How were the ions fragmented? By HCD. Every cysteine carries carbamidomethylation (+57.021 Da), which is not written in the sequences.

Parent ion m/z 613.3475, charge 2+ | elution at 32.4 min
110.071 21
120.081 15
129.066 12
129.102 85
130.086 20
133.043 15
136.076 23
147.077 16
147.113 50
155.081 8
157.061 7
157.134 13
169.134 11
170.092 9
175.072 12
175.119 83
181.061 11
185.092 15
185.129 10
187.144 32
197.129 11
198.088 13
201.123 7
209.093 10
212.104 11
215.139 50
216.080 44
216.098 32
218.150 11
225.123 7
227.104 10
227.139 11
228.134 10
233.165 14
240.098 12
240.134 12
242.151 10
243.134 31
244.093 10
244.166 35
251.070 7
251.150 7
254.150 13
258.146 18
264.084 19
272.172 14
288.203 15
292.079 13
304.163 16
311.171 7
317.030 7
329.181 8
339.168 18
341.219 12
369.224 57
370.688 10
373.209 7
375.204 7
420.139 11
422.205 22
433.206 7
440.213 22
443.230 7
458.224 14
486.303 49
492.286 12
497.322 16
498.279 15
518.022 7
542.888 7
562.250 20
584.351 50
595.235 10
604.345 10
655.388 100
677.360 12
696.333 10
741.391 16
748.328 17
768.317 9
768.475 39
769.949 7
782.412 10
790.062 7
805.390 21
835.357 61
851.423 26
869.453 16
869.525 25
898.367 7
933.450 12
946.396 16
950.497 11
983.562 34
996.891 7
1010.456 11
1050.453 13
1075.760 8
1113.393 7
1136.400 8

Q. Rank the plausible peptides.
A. ELNTIASKPPR - near certain

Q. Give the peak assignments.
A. {"175.12": "y1", "272.17": "y2", "369.22": "y3", "497.32": "y4", "584.35": "y5", "655.39": "y6", "768.48": "y7", "869.53": "y8", "983.56": "y9", "492.29": "y9++", "243.13": "b2", "458.22": "b4", "225.12": "b2-H2O", "339.17": "b3-H2O", "440.21": "b4-H2O", "215.14": "a2", "329.18": "a3", "604.35": "parent-H2O++", "373.21": "internal TIAS"}